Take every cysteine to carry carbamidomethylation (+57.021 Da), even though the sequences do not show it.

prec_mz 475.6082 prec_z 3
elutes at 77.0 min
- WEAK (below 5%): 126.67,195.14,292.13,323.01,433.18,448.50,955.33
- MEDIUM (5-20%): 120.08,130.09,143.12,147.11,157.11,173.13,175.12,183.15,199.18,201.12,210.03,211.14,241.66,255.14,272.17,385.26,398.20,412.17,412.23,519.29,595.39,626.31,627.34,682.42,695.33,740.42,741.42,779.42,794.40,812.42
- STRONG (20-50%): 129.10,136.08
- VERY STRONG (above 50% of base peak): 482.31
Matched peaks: 175.12 is y_1 +R | 272.17 is y_2 +P | 385.26 is y_3 +L | 482.31 is y_4 +P | 241.66 is y_4 2+ | 595.39 is y_5 +L | 682.42 is y_6 +S | 157.11 is y_1-H2O | 255.14 is y_2-NH3 | 398.20 is b_4-H2O | 626.31 is b_6-H2O | 812.42 is b_8-H2O | 173.13 is int(SL-CO) | 183.15 is int(LP-CO) | 201.12 is int(SL) | 211.14 is int(LP)
Peptide call: ETKGVEVSLPLPR
Probability: 99%
Modified residues: none
Chemical formula: C63H109N17O20
Error: -0.5 ppm
Bond coverage: 6 of 12
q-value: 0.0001
Protein match: Aspartate--tRNA(Asp/Asn) ligase (aspS, A0ABM5LZS3)
Position in protein: 264-276
Organism: Bacillus atrophaeus
Order not shown by the fragments: E1-V7

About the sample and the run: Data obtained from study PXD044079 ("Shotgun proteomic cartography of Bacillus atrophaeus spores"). In terms of species, the sample is from Bacillus atrophaeus ATCC 9372. Protein digestion was performed with trypsin. The data come from Q Exactive HF.